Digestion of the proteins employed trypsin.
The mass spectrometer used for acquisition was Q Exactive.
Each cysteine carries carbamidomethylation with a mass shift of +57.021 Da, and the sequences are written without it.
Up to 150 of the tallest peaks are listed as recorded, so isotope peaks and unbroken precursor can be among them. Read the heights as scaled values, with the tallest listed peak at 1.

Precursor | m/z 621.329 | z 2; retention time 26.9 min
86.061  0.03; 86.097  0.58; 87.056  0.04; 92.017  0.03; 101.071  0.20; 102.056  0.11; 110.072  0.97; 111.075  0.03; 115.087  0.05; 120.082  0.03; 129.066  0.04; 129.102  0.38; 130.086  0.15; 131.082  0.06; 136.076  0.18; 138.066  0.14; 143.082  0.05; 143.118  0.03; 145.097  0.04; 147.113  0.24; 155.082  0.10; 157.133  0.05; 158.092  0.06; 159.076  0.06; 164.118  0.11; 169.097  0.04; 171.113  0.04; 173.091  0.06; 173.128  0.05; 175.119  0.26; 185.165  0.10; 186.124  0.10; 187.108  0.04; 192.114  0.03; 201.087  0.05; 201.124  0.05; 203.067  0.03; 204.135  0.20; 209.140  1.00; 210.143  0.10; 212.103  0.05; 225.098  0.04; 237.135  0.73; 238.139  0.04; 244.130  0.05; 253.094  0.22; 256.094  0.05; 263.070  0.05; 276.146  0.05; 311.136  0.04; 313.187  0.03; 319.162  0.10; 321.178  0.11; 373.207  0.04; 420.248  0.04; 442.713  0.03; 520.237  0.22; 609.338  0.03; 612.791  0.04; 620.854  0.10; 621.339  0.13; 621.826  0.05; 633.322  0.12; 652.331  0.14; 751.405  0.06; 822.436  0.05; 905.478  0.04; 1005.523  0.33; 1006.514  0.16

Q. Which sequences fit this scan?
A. HVTSALLSNDGK
Confidence: confident

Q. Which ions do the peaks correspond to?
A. 147.11 is y1; 204.14 is y2; 319.16 is y3; 520.24 is y5; 633.32 is y6; 1005.52 is y10; 237.14 is b2; 609.34 is b6; 129.10 is y1-H2O; 130.09 is y1-NH3; 186.12 is y2-H2O; 187.11 is y2-NH3; 905.48 is b9-H2O; 209.14 is a2; 173.13 is int VT-CO; 201.12 is int VT; 373.21 is int TSAL; 86.10 is immonium L/I; 87.06 is immonium N; 110.07 is immonium H; 111.08 is immonium H isotope; 210.14 is a2 isotope; 238.14 is b2 isotope
Probable co-eluting peptide: GTDM[Oxidation]AVMTVSSK [z=2] - 159.08 is b2; 321.18 is y3; 420.25 is y4; 652.33 is y6; 751.41 is y7; 822.44 is y8